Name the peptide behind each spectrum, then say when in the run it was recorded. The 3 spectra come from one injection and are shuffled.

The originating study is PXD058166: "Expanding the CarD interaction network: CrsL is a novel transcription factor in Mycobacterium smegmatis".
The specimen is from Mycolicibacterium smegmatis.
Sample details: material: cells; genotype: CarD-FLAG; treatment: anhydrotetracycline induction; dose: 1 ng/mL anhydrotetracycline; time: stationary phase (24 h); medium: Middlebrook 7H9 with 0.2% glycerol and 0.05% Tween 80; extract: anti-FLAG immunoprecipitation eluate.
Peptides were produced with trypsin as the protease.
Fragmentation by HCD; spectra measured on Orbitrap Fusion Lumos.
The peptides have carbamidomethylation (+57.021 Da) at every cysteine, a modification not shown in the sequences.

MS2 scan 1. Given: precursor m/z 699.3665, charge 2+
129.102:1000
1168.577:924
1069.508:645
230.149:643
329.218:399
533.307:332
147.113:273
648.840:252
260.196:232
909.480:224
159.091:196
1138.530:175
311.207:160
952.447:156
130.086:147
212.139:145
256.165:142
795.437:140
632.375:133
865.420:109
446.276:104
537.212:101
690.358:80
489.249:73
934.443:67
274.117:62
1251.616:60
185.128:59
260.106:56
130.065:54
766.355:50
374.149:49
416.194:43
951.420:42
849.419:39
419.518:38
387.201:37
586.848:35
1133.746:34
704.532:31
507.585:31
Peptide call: TKVCNYVSWIK 0.99
Ions assigned: {"129.102": "y1-H2O+", "130.086": "y1-NH3+", "147.113": "y1+", "159.091": "Imm-W", "212.139": "b2-H2O+", "230.149": "b2+", "260.106": "VC internal", "260.196": "y2+", "274.117": "SW internal", "311.207": "b3-H2O+", "329.218": "b3+", "374.149": "VCN internal", "387.201": "SWI internal", "446.276": "y3+", "489.249": "b4+", "533.307": "y4+", "537.212": "VCNY internal", "632.375": "y5+", "648.840": "y10++", "690.358": "precursor-H2O++", "766.355": "b6+", "795.437": "y6+", "865.420": "b7+", "909.480": "y7+", "934.443": "b8-H2O+", "952.447": "b8+", "1069.508": "y8+", "1138.530": "b9+", "1168.577": "y9+", "1251.616": "b10+"}
Eluted at 34.4 min

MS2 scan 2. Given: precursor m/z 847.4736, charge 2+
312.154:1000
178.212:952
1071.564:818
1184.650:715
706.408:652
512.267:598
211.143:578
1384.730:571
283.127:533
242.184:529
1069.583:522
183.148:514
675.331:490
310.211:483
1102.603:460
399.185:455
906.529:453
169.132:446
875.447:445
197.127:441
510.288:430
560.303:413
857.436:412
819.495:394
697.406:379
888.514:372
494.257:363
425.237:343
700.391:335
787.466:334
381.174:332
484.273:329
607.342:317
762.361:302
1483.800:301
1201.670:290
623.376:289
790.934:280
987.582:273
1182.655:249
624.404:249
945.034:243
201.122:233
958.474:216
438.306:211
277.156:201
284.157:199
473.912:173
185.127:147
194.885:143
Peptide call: IPVDSIYSPVLKVTY 0.99
Ions assigned: {"169.132": "PV-CO internal", "183.148": "a2+", "197.127": "PV internal", "201.122": "SI internal", "211.143": "b2+", "242.184": "LK internal", "277.156": "IY internal", "283.127": "y2+", "284.157": "SPV internal", "310.211": "b3+", "312.154": "PVD internal", "399.185": "PVDS internal", "425.237": "b4+", "438.306": "PVLK internal", "484.273": "a5+", "494.257": "b5-H2O+", "510.288": "y4+", "512.267": "b5+", "607.342": "b6-H2O+", "623.376": "y5+", "675.331": "PVDSIY internal", "697.406": "b13-H2O++", "706.408": "b13++", "790.934": "y14++", "819.495": "y7+", "857.436": "b8-H2O+", "875.447": "b8+", "888.514": "y8-H2O+", "906.529": "y8+", "1069.583": "y9+", "1071.564": "b10+", "1182.655": "y10+", "1184.650": "b11+", "1384.730": "y12+", "1483.800": "y13+"}
Eluted at 58.0 min

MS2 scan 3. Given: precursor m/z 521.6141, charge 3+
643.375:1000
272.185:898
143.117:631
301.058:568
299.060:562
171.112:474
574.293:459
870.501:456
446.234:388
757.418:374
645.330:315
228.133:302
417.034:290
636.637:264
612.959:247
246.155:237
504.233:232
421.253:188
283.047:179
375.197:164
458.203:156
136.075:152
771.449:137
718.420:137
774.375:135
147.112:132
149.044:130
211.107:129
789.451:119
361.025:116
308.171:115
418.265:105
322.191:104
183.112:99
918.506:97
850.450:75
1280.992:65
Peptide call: AVHLPLSAEAQAEAR 0.99
Ions assigned: {"143.117": "a2+", "171.112": "b2+", "246.155": "y2+", "308.171": "b3+", "375.197": "y3+", "421.253": "b4+", "446.234": "y4+", "574.293": "y5+", "645.330": "y6+", "718.420": "b7+", "771.449": "b8-H2O+", "774.375": "y7+", "789.451": "b8+", "918.506": "b9+"}
Eluted at 28.3 min